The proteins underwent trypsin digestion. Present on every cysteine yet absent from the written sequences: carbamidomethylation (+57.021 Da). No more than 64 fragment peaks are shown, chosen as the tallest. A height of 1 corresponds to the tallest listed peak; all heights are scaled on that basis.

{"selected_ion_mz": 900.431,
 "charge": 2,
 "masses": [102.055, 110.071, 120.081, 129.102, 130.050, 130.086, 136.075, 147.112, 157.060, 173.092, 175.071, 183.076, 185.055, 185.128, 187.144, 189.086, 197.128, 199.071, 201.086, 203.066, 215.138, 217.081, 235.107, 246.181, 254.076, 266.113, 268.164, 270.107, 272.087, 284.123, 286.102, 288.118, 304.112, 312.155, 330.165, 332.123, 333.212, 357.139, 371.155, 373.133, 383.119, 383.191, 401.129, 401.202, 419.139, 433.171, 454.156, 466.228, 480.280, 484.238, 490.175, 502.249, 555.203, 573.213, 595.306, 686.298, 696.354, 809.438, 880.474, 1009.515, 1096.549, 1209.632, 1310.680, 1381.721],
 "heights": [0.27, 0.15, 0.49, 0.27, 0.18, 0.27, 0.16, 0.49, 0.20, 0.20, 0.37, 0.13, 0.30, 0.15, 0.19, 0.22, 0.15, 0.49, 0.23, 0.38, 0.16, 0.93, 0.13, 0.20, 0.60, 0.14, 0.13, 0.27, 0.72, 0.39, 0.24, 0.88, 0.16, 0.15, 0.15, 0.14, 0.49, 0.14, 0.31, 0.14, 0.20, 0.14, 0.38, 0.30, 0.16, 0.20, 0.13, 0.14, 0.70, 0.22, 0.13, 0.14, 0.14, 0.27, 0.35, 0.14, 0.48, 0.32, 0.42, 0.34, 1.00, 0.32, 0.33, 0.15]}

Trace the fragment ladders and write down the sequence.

The precursor appears at m/z 900.431 with charge 2+; its neutral mass is 1798.847 Da.

Series: y; read from: C-terminus; start: water plus a proton (19.018):
y1 147.112: +128.094 = K
y2 246.181: +99.069 = V
y3 333.212: +87.031 = S
y4 480.280: +147.068 = F
y5 595.306: +115.026 = D
y6 696.354: +101.048 = T
y7 809.438: +113.084 = L/I
y8 880.474: +71.036 = A
y9 1009.515: +129.041 = E
y10 1096.549: +87.034 = S
y11 1209.632: +113.083 = L/I
y12 1310.680: +101.048 = T
y13 1381.721: +71.041 = A
Step from the last y ion to MH+: 418.13 = unidentified residues

b series, N-terminal end first, starting from the mass of a proton (1.007):
b2 203.066: +202.059 = a mass that would fit A + M, or D + S
b4 419.139: +216.073 = a mass that would fit D + T, or E + S
b5 490.175: +71.036 = A

From these steps alone: [202.059][216.073]ATLSEALTDFSVK. Read L as L or I.

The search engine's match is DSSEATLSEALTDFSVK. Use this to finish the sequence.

DS accounts for the 202.059 gap (calc. 202.059).
SE accounts for the 216.073 gap (calc. 216.075).
The whole peptide comes to 1798.847 Da, against 1798.847 measured.

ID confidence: confident
Peak identities: 147.11: y1 | 246.18: y2 | 333.21: y3 | 480.28: y4 | 595.31: y5 | 696.35: y6 | 809.44: y7 | 880.47: y8 | 1009.52: y9 | 1096.55: y10 | 1209.63: y11 | 1310.68: y12 | 1381.72: y13 | 203.07: b2 | 419.14: b4 | 490.18: b5 | 129.10: y1-H2O | 130.09: y1-NH3 | 185.06: b2-H2O | 272.09: b3-H2O | 401.13: b4-H2O | 573.21: b6-H2O | 686.30: b7-H2O | 175.07: a2 | 173.09: int AT | 183.08: int EA-H2O | 185.13: int AL | 187.14: int TL-CO | 189.09: int SE-CO | 197.13: int TL-H2O | 199.07: int SE-H2O | 201.09: int EA | 215.14: int TL | 217.08: int SE | 235.11: int FS | 270.11: int SEA-H2O | 286.10: int SSE-H2O | 288.12: int SEA | 304.11: int SSE | 312.16: int LSE-H2O | 330.17: int LSE | 401.20: int LSEA | 102.06: immonium E | 120.08: immonium F